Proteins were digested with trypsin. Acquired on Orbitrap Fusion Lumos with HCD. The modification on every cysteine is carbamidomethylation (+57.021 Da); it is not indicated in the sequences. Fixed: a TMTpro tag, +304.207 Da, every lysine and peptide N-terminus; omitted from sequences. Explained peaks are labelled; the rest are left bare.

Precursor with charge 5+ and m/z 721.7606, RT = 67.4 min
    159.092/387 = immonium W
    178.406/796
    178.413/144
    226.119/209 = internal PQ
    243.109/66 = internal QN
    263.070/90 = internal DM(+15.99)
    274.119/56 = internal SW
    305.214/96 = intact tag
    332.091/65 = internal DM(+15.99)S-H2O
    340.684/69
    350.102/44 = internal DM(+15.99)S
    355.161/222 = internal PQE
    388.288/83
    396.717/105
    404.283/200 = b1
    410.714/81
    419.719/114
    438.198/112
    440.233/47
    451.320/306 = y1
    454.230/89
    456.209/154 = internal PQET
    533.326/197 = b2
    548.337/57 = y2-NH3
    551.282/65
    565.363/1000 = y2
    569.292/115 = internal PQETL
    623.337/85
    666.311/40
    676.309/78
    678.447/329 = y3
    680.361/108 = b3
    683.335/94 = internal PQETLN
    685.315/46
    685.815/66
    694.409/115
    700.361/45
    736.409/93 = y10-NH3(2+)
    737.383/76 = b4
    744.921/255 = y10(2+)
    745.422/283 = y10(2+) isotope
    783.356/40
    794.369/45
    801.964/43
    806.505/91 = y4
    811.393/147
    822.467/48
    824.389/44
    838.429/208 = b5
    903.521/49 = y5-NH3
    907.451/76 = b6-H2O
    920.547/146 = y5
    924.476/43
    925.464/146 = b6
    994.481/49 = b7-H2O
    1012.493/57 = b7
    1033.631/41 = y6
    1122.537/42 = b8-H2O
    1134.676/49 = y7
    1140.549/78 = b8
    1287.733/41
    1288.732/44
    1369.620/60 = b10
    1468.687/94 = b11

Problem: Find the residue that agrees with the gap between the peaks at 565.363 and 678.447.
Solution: The spacing comes out at 113.084. That corresponds to leucine or isoleucine (L/I), residue mass 113.084.

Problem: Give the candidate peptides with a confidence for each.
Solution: VEM(+15.99)GTSSQNDVDM(+15.99)SWIPQETLNQINK
Estimated probability: 0.99